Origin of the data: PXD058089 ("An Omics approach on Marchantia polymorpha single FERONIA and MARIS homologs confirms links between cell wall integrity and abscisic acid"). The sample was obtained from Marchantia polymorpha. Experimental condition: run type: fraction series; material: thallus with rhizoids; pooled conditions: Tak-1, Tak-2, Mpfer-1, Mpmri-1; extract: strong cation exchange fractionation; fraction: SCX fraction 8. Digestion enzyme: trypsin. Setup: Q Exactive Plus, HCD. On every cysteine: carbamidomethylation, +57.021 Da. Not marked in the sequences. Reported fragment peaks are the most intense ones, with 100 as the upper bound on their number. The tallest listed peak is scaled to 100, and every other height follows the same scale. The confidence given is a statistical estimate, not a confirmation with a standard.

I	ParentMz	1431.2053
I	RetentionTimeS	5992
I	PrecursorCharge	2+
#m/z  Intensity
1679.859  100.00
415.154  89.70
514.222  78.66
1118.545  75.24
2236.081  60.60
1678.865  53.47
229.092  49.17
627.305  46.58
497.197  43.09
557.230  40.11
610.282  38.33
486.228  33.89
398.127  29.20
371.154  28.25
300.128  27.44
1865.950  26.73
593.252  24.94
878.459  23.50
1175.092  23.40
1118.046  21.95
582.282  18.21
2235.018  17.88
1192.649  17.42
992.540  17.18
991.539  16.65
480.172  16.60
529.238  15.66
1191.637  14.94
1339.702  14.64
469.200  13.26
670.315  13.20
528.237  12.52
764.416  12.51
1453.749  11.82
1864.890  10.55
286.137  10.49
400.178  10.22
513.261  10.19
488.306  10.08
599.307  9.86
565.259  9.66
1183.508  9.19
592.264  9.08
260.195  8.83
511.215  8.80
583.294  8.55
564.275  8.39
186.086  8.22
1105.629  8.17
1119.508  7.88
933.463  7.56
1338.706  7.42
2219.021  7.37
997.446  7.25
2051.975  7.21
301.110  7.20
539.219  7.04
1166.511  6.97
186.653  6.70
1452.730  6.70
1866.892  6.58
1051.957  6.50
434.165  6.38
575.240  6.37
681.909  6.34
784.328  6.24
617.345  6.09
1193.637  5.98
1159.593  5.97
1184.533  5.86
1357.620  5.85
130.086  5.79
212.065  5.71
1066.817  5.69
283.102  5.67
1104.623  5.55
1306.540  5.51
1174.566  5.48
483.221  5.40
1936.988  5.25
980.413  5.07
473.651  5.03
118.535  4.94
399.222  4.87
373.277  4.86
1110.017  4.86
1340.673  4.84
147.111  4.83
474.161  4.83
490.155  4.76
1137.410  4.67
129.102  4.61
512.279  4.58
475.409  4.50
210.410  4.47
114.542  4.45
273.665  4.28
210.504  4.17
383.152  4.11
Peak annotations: 147.111 y1, 260.195 y2, 373.277 y3, 488.306 y4, 617.345 y5, 764.416 y6, 878.459 y7, 991.539 y8, 1104.623 y9, 1338.706 y11, 1678.865 y14, 1118.046 y19++, 229.092 b2, 300.128 b3, 415.154 b4, 514.222 b5, 627.305 b6, 997.446 b10, 129.102 y1-H2O, 130.086 y1-NH3, 212.065 b2-NH3, 283.102 b3-NH3, 398.127 b4-NH3, 497.197 b5-NH3, 610.282 b6-NH3, 980.413 b10-NH3, 1166.511 b11-NH3, 486.228 a5, 599.307 a6, 286.137 ADV internal, 301.110 NAD internal, 371.154 PSGE internal, 399.222 ADVL internal, 400.178 NADV internal, 557.230 PSGEW internal, 575.240 PENFS internal, 992.540 y8 13C, 1679.859 y14 13C
Hits: {"NNADVLPSGEWPENFSLLNFEDLLK": "secure"}
Molecular formula: C130H193N31O42; Theoretical neutral mass: 2860.3919 Da; Precursor mass error: +1.4 ppm; Bonds covered: 17 of 24; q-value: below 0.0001